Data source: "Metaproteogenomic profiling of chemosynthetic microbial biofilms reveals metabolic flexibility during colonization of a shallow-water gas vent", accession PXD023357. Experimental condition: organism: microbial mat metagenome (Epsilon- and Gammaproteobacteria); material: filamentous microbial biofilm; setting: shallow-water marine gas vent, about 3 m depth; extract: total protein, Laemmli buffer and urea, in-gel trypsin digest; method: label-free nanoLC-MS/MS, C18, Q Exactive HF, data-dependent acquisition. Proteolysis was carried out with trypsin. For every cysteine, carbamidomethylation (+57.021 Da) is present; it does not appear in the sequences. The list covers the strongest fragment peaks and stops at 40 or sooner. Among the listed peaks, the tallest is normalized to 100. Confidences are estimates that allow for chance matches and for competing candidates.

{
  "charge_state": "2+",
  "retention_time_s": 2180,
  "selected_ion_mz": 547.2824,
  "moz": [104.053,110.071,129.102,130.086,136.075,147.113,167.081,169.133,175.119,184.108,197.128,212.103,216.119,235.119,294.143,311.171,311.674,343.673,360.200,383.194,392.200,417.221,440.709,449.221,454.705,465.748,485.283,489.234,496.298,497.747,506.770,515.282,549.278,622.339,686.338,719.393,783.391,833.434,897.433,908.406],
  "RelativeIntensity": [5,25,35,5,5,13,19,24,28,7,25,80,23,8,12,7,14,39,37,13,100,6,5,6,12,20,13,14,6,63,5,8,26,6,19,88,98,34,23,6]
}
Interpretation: VPNPHNM[Oxidation]IR (prob. 99%)
PTMs: oxidation on M7 | Chemical formula: C46H76N16O13S | Theoretical neutral mass: 1092.5498 Da | Error: +0.4 ppm | Bond coverage: 6 of 8 | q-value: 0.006 | Stretches of unproven order: N6-I8
Peak labels:
104.053: imm(M)
110.071: imm(H)
169.133: a2
175.119: y1
184.108: internal-PN-CO
197.128: b2
212.103: internal-PN
235.119: internal-PH
294.143: b3-NH3
311.171: b3
311.674: y5-CH4SO++
343.673: y5++
360.200: y6-CH4SO++
392.200: y6++
417.221: y7-CH4SO++
440.709: y7-NH3++
449.221: y7++
465.748: y8-CH4SO++
485.283: y4-CH4SO
489.234: y8-NH3++
497.747: y8++
515.282: parent-CH4SO++
549.278: y4
622.339: y5-CH4SO
686.338: y5
719.393: y6-CH4SO
783.391: y6
833.434: y7-CH4SO
897.433: y7